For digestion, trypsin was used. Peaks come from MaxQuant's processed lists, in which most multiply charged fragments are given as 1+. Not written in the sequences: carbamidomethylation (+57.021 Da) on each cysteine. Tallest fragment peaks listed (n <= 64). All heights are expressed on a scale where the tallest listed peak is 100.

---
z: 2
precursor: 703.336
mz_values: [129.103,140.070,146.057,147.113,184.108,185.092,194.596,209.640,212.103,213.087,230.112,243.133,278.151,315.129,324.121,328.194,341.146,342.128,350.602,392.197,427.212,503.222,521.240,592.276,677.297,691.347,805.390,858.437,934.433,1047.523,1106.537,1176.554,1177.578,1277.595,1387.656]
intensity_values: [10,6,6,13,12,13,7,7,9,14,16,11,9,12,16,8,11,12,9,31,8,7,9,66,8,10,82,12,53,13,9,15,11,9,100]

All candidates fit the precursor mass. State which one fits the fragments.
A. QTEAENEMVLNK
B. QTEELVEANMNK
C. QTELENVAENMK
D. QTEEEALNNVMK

QTELENVAENMK (C). The b and y ion matches total 5 for A, 7 for B, 12 for C and 6 for D.

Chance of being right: 0.99
Peaks accounted for: [(129.103, "y1-18"), (147.113, "y1"), (212.103, "b2-18"), (213.087, "b2-17"), (230.112, "b2"), (243.133, "internal-EL"), (278.151, "y2"), (315.129, "internal-AEN"), (341.146, "b3-18"), (342.128, "b3-17"), (392.197, "y3"), (503.222, "y4-18"), (521.240, "y4"), (592.276, "y5"), (691.347, "y6"), (805.390, "y7"), (934.433, "y8"), (1047.523, "y9"), (1176.554, "y10"), (1277.595, "y11")]